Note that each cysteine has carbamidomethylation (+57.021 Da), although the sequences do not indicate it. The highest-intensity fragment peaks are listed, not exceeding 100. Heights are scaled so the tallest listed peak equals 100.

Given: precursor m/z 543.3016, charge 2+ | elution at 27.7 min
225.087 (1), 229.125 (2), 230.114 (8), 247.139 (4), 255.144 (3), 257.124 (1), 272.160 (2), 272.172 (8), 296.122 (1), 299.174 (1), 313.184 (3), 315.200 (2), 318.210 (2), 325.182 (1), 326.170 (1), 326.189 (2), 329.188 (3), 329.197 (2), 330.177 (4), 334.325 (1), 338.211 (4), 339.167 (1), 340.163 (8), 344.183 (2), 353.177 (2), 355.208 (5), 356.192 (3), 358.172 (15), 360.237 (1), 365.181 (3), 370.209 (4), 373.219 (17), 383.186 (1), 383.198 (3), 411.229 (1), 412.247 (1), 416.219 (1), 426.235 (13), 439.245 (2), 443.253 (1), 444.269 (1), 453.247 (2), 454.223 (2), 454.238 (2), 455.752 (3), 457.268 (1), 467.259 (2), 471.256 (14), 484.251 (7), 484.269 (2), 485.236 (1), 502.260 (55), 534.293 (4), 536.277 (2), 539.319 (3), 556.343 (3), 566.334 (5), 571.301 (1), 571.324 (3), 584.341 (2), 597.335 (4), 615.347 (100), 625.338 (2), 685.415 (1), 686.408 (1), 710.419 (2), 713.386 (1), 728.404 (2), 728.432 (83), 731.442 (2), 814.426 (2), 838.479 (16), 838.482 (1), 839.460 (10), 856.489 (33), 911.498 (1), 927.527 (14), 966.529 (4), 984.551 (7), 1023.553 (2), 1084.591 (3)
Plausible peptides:
1. TGAQLLETPR [almost certain, 99%]
Theoretical neutral mass: 1084.5877 Da; Intensity explained: 83%; From protein: Arginine--tRNA ligase (argS, B8H4W0); Organism: Caulobacter vibrioides
Peak identities: b3 = 230.114, y2-NH3 = 255.144, int GAQ = 257.124, y2 = 272.172, y5-H2O(2+) = 299.174, int LET-H2O = 326.170, a4 = 330.177, b4-H2O = 340.163, int LET = 344.183, y3-H2O = 355.208, y3-NH3 = 356.192, b4 = 358.172, int GAQL = 370.209, y3 = 373.219, b5-H2O = 453.247, y8-NH3(2+) = 455.752, int LLET = 457.268, b5 = 471.256, y4-H2O = 484.251, y9-NH3(2+) = 484.269, y4-NH3 = 485.236, y4 = 502.260, parent-H2O(2+) = 534.293, a6 = 556.343, b6-H2O = 566.334, b6 = 584.341, y5-H2O = 597.335, y5 = 615.347, y6-H2O = 710.419, b7 = 713.386, y6 = 728.432, b8 = 814.426, y7-H2O = 838.479, y7-NH3 = 839.460, y7 = 856.489, y8 = 927.527, y9-H2O = 966.529, y9 = 984.551

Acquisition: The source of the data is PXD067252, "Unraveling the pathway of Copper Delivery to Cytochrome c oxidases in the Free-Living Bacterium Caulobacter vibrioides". Species: Caulobacter vibrioides NA1000. Sample conditions: strain: NA1000; material: whole cells. Protease: trypsin. The experiment used timsTOF Pro as its mass spectrometer.